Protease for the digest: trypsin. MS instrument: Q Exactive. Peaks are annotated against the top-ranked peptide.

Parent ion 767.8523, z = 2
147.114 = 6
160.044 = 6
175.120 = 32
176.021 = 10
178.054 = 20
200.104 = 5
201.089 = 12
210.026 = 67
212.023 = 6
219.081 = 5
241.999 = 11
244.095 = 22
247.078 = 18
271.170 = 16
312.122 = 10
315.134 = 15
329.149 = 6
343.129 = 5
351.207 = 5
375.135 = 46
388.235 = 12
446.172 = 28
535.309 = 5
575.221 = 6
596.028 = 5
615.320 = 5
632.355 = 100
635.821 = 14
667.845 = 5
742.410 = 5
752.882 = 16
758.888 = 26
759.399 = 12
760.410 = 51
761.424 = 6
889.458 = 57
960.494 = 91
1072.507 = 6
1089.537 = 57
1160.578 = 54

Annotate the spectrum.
[(632.355, "y5"), (960.494, "y8"), (889.458, "y7"), (1089.537, "y9"), (1160.578, "y10"), (760.410, "y6"), (375.135, "b3"), (175.120, "y1"), (446.172, "b4"), (244.095, "DQ internal"), (247.078, "b2"), (315.134, "DQA internal"), (635.821, "y11-18^2"), (201.089, "AE internal"), (388.235, "y3"), (329.149, "QAE internal"), (575.221, "b5"), (1072.507, "y9-17"), (200.104, "QA internal"), (219.081, "a2")]

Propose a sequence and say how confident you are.
MDQAEAEQPFNVR (0.99)

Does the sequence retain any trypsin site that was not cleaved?
No missed cleavages.

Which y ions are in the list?
y1, y3, y5, y6, y7, y8, y9 and y10.